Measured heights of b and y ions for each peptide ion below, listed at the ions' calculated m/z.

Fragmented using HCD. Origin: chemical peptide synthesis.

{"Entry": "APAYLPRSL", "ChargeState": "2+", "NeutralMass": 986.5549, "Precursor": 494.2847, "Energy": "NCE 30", "data": [[132.102, 109, "y1"], [169.097, 492, "b2"], [219.134, 111, "y2"], [240.134, 190, "b3"], [293.190, 14, "y5++"], [403.198, 86, "b4"], [428.737, 25, "b8++"], [458.766, 879, "y8++"], [472.288, 710, "y4"], [516.282, 58, "b5"], [585.372, 452, "y5"], [748.435, 798, "y6"], [819.472, 999, "y7"], [916.525, 103, "y8"]]}

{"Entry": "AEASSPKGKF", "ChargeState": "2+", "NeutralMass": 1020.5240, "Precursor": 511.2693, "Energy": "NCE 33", "data": [[166.086, 175, "y1"], [201.087, 999, "b2"], [272.124, 165, "b3"], [288.679, 20, "y5++"], [294.181, 34, "y2"], [332.195, 39, "y6++"], [351.203, 96, "y3"], [359.156, 35, "b4"], [375.711, 58, "y7++"], [411.229, 165, "y8++"], [475.751, 115, "y9++"], [479.298, 63, "y4"], [576.350, 490, "y5"], [663.382, 232, "y6"], [671.336, 11, "b7"], [728.357, 17, "b8"], [750.414, 396, "y7"], [821.452, 758, "y8"], [856.452, 68, "b9"], [950.494, 47, "y9"]]}

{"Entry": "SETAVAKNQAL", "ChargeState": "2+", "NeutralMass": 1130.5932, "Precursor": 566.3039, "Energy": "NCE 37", "data": [[132.102, 202, "y1"], [203.139, 107, "y2"], [217.082, 999, "b2"], [318.130, 359, "b3"], [372.224, 10, "y7++"], [389.167, 164, "b4"], [401.209, 26, "b8++"], [445.241, 66, "y4"], [465.238, 13, "b9++"], [488.235, 55, "b5"], [500.757, 4, "b10++"], [559.272, 25, "b6"], [573.336, 243, "y5"], [644.373, 396, "y6"], [687.367, 11, "b7"], [743.441, 192, "y7"], [801.410, 42, "b8"], [814.478, 71, "y8"], [915.526, 51, "y9"], [929.469, 28, "b9"], [1000.506, 9, "b10"]]}

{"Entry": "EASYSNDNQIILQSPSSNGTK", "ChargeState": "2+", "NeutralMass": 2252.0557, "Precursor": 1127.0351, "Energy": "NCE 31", "data": [[147.113, 53, "y1"], [288.119, 65, "b3"], [305.182, 41, "y3"], [419.225, 57, "y4"], [506.257, 88, "y5"], [690.342, 999, "y7"], [777.374, 932, "y8"], [881.327, 46, "b8"], [905.432, 294, "y9"], [1009.386, 52, "b9"], [1018.516, 918, "y10"], [1122.470, 54, "b10"], [1131.600, 705, "y11"], [1244.684, 251, "y12"], [1486.786, 79, "y14"]]}

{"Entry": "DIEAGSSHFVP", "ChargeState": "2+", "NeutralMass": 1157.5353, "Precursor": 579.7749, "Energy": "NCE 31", "data": [[116.071, 999, "y1"], [215.139, 164, "y2"], [229.118, 500, "b2"], [358.161, 171, "b3"], [797.342, 317, "b8"], [930.432, 202, "y9"], [944.411, 537, "b9"], [1043.479, 525, "b10"]]}

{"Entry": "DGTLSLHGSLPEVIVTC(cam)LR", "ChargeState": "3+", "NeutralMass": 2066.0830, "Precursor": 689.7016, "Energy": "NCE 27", "data": [[175.119, 39, "y1"], [274.103, 40, "b3"], [381.221, 59, "y6++"], [448.234, 155, "y3"], [539.780, 45, "b11++"], [543.802, 388, "y9++"], [549.281, 650, "y4"], [604.301, 241, "b12++"], [648.350, 999, "y5"], [653.836, 298, "b13++"], [710.378, 71, "b14++"], [724.362, 50, "b7"], [761.434, 579, "y6"], [797.443, 34, "y14++"], [840.959, 39, "y15++"], [860.502, 208, "y7"], [868.416, 84, "b9"], [897.501, 39, "y16++"], [981.500, 506, "b10"], [989.545, 62, "y8"], [1086.598, 83, "y9"], [1207.595, 367, "b12"], [1306.664, 382, "b13"], [1419.748, 58, "b14"]]}